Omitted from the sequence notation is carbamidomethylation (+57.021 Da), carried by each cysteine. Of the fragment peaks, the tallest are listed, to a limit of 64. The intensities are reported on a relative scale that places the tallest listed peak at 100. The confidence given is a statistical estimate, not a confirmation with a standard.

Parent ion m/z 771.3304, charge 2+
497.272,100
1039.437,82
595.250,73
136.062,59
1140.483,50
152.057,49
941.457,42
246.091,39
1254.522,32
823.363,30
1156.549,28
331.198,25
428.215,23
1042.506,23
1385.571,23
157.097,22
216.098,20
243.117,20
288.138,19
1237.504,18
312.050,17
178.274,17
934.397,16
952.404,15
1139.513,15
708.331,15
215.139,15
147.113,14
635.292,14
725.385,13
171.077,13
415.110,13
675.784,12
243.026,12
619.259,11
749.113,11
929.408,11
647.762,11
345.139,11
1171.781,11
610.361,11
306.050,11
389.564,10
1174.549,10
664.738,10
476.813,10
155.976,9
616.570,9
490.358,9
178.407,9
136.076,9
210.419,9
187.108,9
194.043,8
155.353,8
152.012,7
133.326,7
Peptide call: GVMNTSEDLPS[Phospho]PSK - very likely, 95%
Mods: phosphorylation on S11 | Formula: C60H101N16O27PS | Cleavages seen: 10 of 13 | Precursor neutral mass: 1540.646 Da
Fragment ions: 147.113: y1, 157.097: b2, 216.098: NT internal, 246.091: MN internal, 288.138: b3, 331.198: y3, 497.272: y5-H3PO4, 595.250: y5, 610.361: y6-H3PO4, 619.259: y11-NH3(2+), 708.331: y6, 725.385: y7-H3PO4, 823.363: y7, 929.408: b9-H2O, 934.397: y8-H2O, 941.457: y9-H3PO4, 952.404: y8, 1039.437: y9, 1042.506: y10-H3PO4, 1140.483: y10, 1156.549: y11-H3PO4, 1237.504: y11-NH3, 1254.522: y11, 1385.571: y12

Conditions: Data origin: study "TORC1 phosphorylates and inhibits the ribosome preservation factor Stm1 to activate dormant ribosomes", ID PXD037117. The study's record names Saccharomyces cerevisiae and Homo sapiens. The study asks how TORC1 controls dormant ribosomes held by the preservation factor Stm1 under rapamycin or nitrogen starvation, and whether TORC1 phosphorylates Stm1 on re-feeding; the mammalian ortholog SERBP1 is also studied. Sample details: extract: phosphopeptides (Fe(III)-IMAC enrichment). These spectra were measured on Orbitrap Fusion Lumos.